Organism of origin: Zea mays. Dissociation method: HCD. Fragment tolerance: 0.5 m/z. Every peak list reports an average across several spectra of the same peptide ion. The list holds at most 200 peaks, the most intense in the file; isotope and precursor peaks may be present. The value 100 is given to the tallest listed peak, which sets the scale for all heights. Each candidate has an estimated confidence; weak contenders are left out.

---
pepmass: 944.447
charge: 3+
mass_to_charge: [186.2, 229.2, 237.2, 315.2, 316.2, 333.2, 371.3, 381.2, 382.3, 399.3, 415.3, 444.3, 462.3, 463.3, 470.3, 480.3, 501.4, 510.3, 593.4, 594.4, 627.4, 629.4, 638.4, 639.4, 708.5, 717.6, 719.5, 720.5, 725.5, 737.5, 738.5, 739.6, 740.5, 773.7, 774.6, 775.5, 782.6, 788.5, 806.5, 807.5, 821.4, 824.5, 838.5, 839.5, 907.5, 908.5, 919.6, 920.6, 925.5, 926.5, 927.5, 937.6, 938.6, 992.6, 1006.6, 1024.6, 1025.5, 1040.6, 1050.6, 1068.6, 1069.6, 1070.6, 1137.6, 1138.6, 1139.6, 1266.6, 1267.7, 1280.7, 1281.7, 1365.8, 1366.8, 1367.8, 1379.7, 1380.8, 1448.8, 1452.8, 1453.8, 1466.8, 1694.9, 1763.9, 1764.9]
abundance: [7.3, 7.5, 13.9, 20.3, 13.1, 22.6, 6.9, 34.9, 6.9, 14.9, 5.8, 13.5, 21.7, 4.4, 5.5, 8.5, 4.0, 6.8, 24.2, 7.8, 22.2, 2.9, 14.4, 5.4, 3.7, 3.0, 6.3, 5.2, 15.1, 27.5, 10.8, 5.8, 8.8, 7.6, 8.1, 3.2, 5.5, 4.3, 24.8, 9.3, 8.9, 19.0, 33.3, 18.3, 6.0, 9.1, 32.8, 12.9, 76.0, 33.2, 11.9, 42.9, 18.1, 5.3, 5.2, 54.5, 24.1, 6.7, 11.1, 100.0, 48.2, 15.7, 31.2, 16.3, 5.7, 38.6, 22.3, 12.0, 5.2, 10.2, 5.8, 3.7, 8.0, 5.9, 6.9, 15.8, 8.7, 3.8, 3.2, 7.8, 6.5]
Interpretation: VHQTGDVSLMPDVSVELVSNMMEEGK
Match confidence: 99%
Modifications: none
Formula: C118H195N31O43S3
Theoretical neutral mass: 2830.3187 Da
Explained intensity: 78%
Cleavages seen: 17 of 25
Marked peaks: 186.2 = y2-H2O; 237.2 = b2; 315.2 = y3-H2O; 333.2 = y3; 444.3 = y4-H2O; 462.3 = y4; 593.4 = y5; 594.4 = y5 isotope; 638.4 = b6; 639.4 = b6 isotope; 719.5 = b7-H2O; 737.5 = b7; 738.5 = b7 isotope; 774.6 = b15-H2O++; 806.5 = b8-H2O; 821.4 = y7-NH3; 824.5 = b8; 838.5 = y7; 839.5 = y7 isotope; 907.5 = y8-H2O; 908.5 = y8-NH3; 919.6 = b9-H2O; 925.5 = y8; 926.5 = y8 isotope; 937.6 = b9; 938.6 = b9 isotope; 1006.6 = y9-H2O; 1024.6 = y9; 1025.5 = y9 isotope; 1040.6 = a10; 1050.6 = b10-H2O; 1068.6 = b10; 1069.6 = b10 isotope; 1137.6 = y10; 1138.6 = y10 isotope; 1266.6 = y11; 1267.7 = y11 isotope; 1280.7 = b12; 1281.7 = b12 isotope; 1365.8 = y12; 1379.7 = b13; 1380.8 = b13 isotope; 1448.8 = b14-H2O; 1452.8 = y13; 1453.8 = y13 isotope; 1466.8 = b14; 1694.9 = b16; 1763.9 = y16; 1764.9 = y16 isotope